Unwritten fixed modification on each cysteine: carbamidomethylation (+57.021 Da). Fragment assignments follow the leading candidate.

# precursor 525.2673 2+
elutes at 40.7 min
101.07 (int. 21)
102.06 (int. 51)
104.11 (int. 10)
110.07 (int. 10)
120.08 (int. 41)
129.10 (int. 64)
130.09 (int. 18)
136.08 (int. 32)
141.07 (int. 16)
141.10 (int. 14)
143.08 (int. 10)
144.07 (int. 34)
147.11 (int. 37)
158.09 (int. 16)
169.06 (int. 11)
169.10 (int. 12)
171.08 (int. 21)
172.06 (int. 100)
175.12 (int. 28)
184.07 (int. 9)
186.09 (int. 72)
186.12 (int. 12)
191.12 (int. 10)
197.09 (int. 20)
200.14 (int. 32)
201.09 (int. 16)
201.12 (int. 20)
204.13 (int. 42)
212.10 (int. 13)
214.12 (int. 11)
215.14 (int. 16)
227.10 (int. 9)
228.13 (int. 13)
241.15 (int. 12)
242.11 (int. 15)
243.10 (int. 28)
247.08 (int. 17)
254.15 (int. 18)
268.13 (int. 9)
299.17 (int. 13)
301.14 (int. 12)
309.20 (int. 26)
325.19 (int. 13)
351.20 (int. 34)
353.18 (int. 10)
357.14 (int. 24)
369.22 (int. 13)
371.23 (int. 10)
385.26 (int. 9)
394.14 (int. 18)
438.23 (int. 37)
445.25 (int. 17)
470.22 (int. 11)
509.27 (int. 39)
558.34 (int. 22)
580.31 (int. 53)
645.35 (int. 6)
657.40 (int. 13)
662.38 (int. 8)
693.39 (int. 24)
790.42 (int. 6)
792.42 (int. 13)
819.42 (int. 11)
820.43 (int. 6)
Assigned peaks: 147.11 y1 | 204.13 y2 | 351.20 y3 | 438.23 y4 | 509.27 y5 | 580.31 y6 | 693.39 y7 | 172.06 b1 | 243.10 b2 | 357.14 b3 | 470.22 b4 | 129.10 y1-H2O | 130.09 y1-NH3 | 186.12 y2-H2O | 144.07 a1 | 299.17 ANL internal | 102.06 E immonium | 120.08 F immonium
Suggested sequence: (ac)-EANLAASFGK (near certain)
Formula: C46H72N12O16
Precursor error: +1.1 ppm
Matched intensity: 48%
Source protein: Dihydrolipoyl dehydrogenase, mitochondrial (DLD, P09622)
Location: 496-505
Measured neutral mass: 1048.520 Da
Residues the ladder does not order: none

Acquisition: Derived from Homo sapiens. Protease for the digest: trypsin. For these spectra the fragmentation method was HCD.